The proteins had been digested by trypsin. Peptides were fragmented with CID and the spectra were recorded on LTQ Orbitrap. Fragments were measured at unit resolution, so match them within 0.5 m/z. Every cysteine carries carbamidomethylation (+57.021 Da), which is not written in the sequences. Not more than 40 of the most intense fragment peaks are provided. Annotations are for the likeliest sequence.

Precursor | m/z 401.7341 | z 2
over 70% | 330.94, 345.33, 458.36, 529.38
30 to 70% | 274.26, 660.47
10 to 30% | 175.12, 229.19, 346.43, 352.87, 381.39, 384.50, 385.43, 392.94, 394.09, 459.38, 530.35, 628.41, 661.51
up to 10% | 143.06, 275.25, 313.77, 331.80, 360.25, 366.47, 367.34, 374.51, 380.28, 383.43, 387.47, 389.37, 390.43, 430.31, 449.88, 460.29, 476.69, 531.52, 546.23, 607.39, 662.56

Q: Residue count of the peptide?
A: 8 residues.

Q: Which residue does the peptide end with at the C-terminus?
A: That is arginine (R).

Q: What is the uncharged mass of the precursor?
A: The value is 801.454 Da, the product of (m/z − 1.00728) and 2.

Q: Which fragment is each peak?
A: y2 (274.26); y3 (345.33); y4 (458.36); y5 (529.38); b7 (628.41); a5 (430.31); y1 or a2 (175.12); precursor-18^2 (392.94); y4+i (459.38); y5+i (530.35)

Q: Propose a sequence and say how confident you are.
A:
- MAAALAVR, probability 0.95

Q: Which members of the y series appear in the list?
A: y2, y3, y4 and y5.

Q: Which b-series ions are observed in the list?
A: b7.